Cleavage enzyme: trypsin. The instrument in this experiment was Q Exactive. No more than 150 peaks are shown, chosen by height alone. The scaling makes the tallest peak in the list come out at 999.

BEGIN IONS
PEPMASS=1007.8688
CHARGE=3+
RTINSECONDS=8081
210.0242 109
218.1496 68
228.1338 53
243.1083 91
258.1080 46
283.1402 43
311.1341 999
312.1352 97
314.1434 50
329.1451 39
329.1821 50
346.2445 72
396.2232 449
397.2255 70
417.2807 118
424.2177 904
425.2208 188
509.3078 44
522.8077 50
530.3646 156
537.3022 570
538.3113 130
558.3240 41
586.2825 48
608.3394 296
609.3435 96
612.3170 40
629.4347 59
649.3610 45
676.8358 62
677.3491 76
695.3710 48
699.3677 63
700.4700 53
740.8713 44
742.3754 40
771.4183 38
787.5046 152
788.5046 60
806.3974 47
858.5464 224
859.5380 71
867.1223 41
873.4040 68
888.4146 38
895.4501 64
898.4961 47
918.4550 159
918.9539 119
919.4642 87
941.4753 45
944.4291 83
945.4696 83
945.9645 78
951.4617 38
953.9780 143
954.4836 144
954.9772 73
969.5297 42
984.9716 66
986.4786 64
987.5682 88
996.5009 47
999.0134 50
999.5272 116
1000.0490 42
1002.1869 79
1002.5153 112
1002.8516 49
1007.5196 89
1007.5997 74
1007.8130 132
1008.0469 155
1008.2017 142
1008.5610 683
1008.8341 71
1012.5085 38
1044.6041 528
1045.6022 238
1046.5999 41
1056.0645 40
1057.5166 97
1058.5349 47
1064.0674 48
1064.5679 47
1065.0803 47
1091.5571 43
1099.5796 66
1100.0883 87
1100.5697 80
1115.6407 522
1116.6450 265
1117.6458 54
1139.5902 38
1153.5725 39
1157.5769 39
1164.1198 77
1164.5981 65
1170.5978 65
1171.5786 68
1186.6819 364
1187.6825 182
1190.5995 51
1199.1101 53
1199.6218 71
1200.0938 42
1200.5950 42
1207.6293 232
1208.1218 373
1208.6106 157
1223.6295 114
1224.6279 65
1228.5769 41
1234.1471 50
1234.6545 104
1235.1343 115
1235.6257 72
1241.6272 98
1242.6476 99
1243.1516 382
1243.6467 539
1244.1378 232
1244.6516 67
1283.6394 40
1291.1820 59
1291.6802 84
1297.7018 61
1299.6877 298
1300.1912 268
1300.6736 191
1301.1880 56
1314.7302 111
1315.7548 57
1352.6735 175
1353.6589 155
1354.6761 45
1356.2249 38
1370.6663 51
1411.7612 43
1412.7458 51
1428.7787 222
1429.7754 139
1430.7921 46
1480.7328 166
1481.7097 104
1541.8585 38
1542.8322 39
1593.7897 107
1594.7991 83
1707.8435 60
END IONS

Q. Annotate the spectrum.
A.
y2 +AK 218.1496
y3 +K 346.2445
y4 +A 417.2807
y5 +L 530.3646
y6 +V 629.4347
y7 +A 700.4700
y8 +S 787.5046
y9 +A 858.5464
y11 +GE 1044.6041
y11++ 522.8077
y12 +A 1115.6407
y12++ 558.3240
y13 +A 1186.6819
y14 +Q 1314.7302
y15 +N 1428.7787
y16 +I 1541.8585
y21++ 1064.0674
y22++ +A 1099.5796
y23++ +E 1164.1198
y24++ +S 1207.6293
y25++ +A 1243.1516
y26++ +L 1299.6877
y27++ +I 1356.2249
b3 +(pyro)-QAQ 311.1341
b4 +I 424.2177
b5 +L 537.3022
b6 +A 608.3394
b7 +S 695.3710
b9 +EA 895.4501
b12 +EKA 1223.6295
b12++ 612.3170
b13 +E 1352.6735
b13++ 676.8358
b14 +Q 1480.7328
b14++ 740.8713
b16 +IN 1707.8435
b17++ +Q 918.4550
b18++ +A 953.9780
y14-NH3 1297.7018
y14-NH3++ 649.3610
y15-NH3 1411.7612
y24-NH3++ 1199.1101
y25-H2O++ 1234.1471
y26-NH3++ 1291.1820
b8-H2O 806.3974
b18-NH3++ 945.4696
a3 283.1402
a4 396.2232
a5 509.3078
parent-NH3+++ 1002.1869
IN internal 228.1338
NQ internal 243.1083
EQ internal 258.1080
NQA internal 314.1434
AEQ internal 329.1451
AEK internal 329.1821
b3 M+1 312.1352
a4 M+1 397.2255
b4 M+1 425.2208
b6 M+1 609.3435
y8 M+1 788.5046
b17++ M+1 918.9539
b18-NH3++ M+1 945.9645
b18++ M+1 954.4836
b18++ M+2 954.9772
parent-NH3+++ M+1 1002.5153
parent-NH3+++ M+2 1002.8516
y11 M+1 1045.6022
y11 M+2 1046.5999
y21++ M+1 1064.5679
y22++ M+1 1100.0883
y12 M+1 1116.6450
y12 M+2 1117.6458
y13 M+1 1187.6825
y24-NH3++ M+1 1199.6218
y24++ M+1 1208.1218
b12 M+1 1224.6279
y25-H2O++ M+1 1234.6545
y25++ M+1 1243.6467
y25++ M+2 1244.1378
y26-NH3++ M+1 1291.6802
y26++ M+1 1300.1912
y15 M+1 1429.7754

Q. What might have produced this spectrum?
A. (pyro)-QAQILASEAEKAEQINQAAGEASAVLAKAK
Assignment confidence: 99%
Also possible: none close

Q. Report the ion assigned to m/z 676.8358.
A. Ion b13++ is the peak at m/z 676.8358: the first 13 residues (QAQILASEAEKAE), charge 2+.

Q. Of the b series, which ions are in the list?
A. b3, b4, b5, b6, b7, b9, b12, b13, b14, b16, b17 and b18.

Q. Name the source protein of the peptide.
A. Stomatin-like protein 2, mitochondrial (STOML2, Q9UJZ1, Homo sapiens), residues 223 to 252 (shared; other genes: 1).